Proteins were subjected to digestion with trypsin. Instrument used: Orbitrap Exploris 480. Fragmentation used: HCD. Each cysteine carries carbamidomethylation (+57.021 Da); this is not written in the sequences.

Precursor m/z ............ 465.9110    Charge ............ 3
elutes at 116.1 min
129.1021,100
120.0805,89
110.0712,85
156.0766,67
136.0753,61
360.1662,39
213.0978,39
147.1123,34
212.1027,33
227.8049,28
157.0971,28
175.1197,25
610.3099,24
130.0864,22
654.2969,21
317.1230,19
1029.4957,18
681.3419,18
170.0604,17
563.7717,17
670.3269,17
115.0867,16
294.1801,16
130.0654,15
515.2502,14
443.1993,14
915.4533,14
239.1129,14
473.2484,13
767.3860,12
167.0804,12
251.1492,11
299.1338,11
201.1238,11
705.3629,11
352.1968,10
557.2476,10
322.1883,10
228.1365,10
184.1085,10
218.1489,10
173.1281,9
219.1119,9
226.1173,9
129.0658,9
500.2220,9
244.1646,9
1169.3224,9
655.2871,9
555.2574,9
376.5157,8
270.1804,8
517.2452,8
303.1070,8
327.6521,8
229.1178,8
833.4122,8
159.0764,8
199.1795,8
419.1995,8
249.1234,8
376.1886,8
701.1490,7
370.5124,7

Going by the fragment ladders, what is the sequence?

Precursor: m/z 465.9110; charge: 3+; neutral mass: 1394.711 Da.

Stepping through the y ions from the C-terminus, beginning from water plus a proton (19.018):
y1 156.0766: +137.0588 = H
y2 213.0978: +57.0212 = G
y3 360.1662: +147.0684 = F
y4 473.2484: +113.0822 = L/I
y5 610.3099: +137.0615 = H
y6 681.3419: +71.0320 = A
y8 915.4533: +234.1114 = a gap that could be A + Y, or F + S, or H + P
y9 1029.4957: +114.0424 = N
End of the y ladder to MH+: 366.22 = an unread stretch

b series read N-terminus first; origin at a proton (1.007):
b(n) 157.0971: +156.0898 = a gap that could be R, or G + V
b(n) 270.1804: +113.0833 = L/I

From b 270.1804, y 1029.4957 and the neutral mass: 97.05 = P

Putting the steps together: (156.0898 Da)LPN(234.1114 Da)AHLFGH. This is not a full sequence. Any L could be I.

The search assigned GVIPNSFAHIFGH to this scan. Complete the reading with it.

156.0898 Da is GV, whose residues add up to 156.090.
234.1114 Da is SF, whose residues add up to 234.100.
Calculated mass 1394.710 Da; observed 1394.711 Da.

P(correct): 99%
Labelled peaks:
110.0712 → H immonium
120.0805 → F immonium
129.1021 → a(2)
156.0766 → y(1)
157.0971 → b(2)
184.1085 → internal PN-28
212.1027 → internal PN
213.0978 → y(2)
219.1119 → internal FA
251.1492 → internal HI
270.1804 → b(3)
299.1338 → internal PNS
322.1883 → internal AHI
360.1662 → y(3)
376.1886 → y(10)^3
473.2484 → y(4)
515.2502 → y(9)^2
555.2574 → y(10)-17^2
563.7717 → y(10)^2
610.3099 → y(5)
654.2969 → internal PNSFAH
681.3419 → y(6)
915.4533 → y(8)
1029.4957 → y(9)